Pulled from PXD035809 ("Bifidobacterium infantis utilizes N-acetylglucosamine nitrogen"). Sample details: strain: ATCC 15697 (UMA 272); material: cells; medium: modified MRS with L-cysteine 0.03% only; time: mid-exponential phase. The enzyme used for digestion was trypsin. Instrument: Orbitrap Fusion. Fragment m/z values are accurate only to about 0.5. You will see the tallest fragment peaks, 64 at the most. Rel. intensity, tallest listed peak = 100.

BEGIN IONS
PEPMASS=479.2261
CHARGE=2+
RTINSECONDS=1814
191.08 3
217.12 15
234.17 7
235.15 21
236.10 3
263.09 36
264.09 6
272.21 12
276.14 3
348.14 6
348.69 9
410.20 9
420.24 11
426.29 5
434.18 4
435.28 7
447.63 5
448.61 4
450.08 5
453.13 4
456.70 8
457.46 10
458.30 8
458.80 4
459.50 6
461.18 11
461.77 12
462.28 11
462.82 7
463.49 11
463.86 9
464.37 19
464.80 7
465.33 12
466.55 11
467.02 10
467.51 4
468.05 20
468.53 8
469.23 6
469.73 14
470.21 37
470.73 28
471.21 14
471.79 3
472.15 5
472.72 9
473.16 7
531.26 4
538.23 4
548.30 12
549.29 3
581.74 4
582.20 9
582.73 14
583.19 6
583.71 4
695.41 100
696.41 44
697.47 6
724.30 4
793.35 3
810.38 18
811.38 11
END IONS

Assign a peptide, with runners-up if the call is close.
1. FDFQWSK, probability 99%

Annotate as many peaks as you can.
y2-NH3 = 217.12 | y2 = 234.17 | a2 = 235.15 | b2 = 263.09 | y5++ = 348.14 | b3 = 410.20 | y3 = 420.24 | p-H2O++ = 470.21 | y4-NH3 = 531.26 | b4 = 538.23 | y4 = 548.30 | y4 isotope = 549.29 | y5 = 695.41 | y5 isotope = 696.41 | b5 = 724.30 | y6 = 810.38